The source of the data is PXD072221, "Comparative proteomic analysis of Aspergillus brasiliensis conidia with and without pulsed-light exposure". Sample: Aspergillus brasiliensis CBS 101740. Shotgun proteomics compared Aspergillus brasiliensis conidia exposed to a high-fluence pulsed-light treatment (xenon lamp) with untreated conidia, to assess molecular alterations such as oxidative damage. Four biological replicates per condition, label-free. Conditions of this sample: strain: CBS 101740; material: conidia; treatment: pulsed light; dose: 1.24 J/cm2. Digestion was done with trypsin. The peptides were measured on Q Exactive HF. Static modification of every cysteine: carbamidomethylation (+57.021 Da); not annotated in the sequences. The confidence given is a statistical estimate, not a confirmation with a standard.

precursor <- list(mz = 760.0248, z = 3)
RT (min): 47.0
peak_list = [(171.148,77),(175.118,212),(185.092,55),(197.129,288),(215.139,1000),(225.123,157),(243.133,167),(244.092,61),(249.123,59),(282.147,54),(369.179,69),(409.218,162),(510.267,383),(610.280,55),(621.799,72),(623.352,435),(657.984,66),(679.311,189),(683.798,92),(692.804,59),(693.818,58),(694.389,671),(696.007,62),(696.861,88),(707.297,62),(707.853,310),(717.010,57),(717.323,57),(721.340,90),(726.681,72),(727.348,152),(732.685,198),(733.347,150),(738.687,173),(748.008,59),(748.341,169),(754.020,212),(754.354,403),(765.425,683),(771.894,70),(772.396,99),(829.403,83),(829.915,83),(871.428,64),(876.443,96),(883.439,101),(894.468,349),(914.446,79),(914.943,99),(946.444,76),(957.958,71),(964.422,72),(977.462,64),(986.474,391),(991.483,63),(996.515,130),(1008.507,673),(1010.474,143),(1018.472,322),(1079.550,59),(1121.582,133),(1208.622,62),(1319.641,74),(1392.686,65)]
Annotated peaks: y1+ +R at 175.118 | y3+ +SF at 409.218 | y4+ +T at 510.267 | y5+ +I at 623.352 | y6+ +A at 694.389 | y7+ +A at 765.425 | y8+ +E at 894.468 | y9+ +N at 1008.507 | y10+ +I at 1121.582 | y11+ +S at 1208.622 | y13++ +PS at 696.861 | y15++ +D[+21.9819]K at 829.403 | y17++ +SM[+15.9949] at 946.444 | y19++ +GS at 1018.472 | y20+++ +I at 717.010 | b2+ +EI at 243.133 | b13++ at 692.804 | y9-NH3+ at 991.483 | y17-CH4SO++ at 914.446 | y19-CH4SO++ at 986.474 | b2-H2O+ at 225.123 | b3-H2O+ at 282.147 | b4-H2O+ at 369.179 | b13-H2O++ at 683.798 | a2+ at 215.139 | precursor-CH4SO+++ at 738.687 | precursor-H2O+++ at 754.020 | precursor-NH3+++ at 754.354 | internal PS at 185.092 | internal NE at 244.092 | y17-CH4SO++ isotope at 914.943
Call: EIGSSM[+15.9949]DKPSSINEAAITSFR with a sodium ion in place of a proton (+21.982 Da) (unlocalised) - 0.90